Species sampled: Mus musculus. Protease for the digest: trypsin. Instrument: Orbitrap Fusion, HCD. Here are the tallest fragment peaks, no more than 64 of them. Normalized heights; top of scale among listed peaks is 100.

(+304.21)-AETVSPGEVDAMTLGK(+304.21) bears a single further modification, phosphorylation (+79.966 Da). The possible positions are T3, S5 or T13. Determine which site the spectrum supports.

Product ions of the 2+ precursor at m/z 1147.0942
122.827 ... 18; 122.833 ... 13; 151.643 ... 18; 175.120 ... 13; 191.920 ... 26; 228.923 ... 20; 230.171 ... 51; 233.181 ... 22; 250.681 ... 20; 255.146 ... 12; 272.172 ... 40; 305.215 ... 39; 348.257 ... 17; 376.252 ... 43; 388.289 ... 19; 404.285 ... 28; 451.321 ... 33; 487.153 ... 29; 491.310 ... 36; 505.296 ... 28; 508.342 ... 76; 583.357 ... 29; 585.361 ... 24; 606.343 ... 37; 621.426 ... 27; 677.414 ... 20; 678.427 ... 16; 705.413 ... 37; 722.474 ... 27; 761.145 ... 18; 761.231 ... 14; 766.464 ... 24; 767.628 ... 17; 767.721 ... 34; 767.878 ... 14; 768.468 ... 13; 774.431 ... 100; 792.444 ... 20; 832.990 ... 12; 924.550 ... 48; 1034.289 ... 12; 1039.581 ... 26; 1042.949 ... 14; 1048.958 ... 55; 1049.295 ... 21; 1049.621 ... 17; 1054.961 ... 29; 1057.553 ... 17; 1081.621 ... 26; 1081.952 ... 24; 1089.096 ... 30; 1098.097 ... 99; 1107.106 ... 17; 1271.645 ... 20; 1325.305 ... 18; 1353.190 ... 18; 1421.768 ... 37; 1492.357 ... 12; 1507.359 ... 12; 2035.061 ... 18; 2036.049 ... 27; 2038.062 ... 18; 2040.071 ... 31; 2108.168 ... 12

S5 is the modified position, so the peptide reads (+304.21)-AETVS(+79.97)PGEVDAMTLGK(+304.21). The assignment to S5 agrees with b3 at 606.343 and b4 at 705.413, while the assignment to T3 does not. The ion evidence from y4 at 722.474, y6 at 924.550 and y11 at 1421.768 matches a modified S5 and not a modification on T13.

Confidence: very strong
Annotated peaks: whole tag = 305.215, a1 = 348.257, b1 = 376.252, y1 = 451.321, b2 = 505.296, y2 = 508.342, b3 = 606.343, y3 = 621.426, a4 = 677.414, b4 = 705.413, y4 = 722.474, b5-H3PO4 = 774.431, y6 = 924.550, y7 = 1039.581, b8-H3PO4 = 1057.553, prec-H3PO4 2+ = 1098.097, b10-H3PO4 = 1271.645, y11 = 1421.768